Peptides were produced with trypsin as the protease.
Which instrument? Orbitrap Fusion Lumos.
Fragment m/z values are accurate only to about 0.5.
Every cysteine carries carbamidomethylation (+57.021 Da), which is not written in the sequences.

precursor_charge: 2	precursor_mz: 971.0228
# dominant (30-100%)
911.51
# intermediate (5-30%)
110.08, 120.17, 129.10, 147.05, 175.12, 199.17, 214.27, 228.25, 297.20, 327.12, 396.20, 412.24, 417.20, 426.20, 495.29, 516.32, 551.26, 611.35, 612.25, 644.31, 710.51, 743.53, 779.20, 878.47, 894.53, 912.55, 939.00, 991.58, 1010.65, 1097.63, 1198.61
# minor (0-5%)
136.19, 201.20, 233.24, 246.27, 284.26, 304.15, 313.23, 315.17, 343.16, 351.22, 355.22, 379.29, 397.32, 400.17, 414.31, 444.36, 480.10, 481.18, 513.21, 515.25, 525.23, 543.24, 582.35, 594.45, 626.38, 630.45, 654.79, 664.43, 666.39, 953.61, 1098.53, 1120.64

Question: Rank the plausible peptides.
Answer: VNLSESLTSVPGLQVQNR 0.99

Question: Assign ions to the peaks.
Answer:
911.51  y8
214.27  b2
1198.61  y11
1097.63  y10
912.55  y8 isotope
175.12  y1
396.20  b4-H2O
644.31  y5
327.12  b3
516.32  y4
1010.65  y9
894.53  y8-NH3
612.25  b6-H2O
417.20  y3
743.53  b7
543.24  b5
1098.53  y10 isotope
515.25  a5
525.23  b5-H2O
400.17  y3-NH3
626.38  y5-H2O
414.31  b4
630.45  b6